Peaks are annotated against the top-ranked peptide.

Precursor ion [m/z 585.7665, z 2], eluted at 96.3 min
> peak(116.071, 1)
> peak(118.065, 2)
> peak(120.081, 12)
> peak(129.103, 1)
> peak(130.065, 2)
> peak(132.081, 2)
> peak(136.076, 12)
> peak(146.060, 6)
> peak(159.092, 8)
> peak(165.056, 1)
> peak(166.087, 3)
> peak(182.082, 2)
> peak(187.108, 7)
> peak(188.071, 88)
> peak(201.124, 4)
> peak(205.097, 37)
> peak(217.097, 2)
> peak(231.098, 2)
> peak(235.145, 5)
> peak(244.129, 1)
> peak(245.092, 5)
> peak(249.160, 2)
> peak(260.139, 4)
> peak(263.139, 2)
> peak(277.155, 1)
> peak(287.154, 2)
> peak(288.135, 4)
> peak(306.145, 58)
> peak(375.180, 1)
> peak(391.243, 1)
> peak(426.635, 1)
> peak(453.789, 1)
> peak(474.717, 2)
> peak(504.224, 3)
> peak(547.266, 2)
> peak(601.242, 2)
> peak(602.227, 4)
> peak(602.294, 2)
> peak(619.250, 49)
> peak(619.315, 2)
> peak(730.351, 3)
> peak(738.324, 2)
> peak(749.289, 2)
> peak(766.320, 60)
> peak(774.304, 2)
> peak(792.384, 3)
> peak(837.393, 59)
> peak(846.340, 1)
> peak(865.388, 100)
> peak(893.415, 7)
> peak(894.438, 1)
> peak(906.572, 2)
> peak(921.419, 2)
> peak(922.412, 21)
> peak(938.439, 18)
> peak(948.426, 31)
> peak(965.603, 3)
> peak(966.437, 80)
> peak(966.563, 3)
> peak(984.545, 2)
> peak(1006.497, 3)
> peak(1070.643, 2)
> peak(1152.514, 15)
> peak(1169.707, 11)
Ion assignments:
120.081: immonium F
159.092: immonium W
201.124: int(VT)
205.097: y1
288.135: y2-H2O
306.145: y2
375.180: b3
474.717: b8-H2O^2+
504.224: b4
601.242: b5-H2O
602.227: b5-NH3
619.250: b5
738.324: a6
749.289: b6-NH3
766.320: b6
837.393: a7
865.388: b7
938.439: a8
948.426: b8-H2O
966.437: b8
Best hit: RSMEDFVTW (prob. 99%)
PTMs: none; Molecular formula: C52H75N13O16S; Precursor error: +0.8 ppm; Intensity explained: 68%; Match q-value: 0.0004; Protein: U3 small nucleolar ribonucleoprotein protein IMP3 (IMP3, Q9NV31); Residues: 152-160; Protein's organism: Homo sapiens; Order not fixed by the main ion series: R1-M3

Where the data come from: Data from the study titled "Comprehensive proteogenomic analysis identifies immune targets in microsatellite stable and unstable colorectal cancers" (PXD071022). Sample origin: Homo sapiens. Recorded for this sample: material: primary tumor tissue (colon); clinical group: colorectal adenocarcinoma; extract: HLA class I peptides (W6/32 immunoprecipitation). Which protease was used? None; the peptides were measured undigested. Analysis was carried out on Orbitrap Ascend.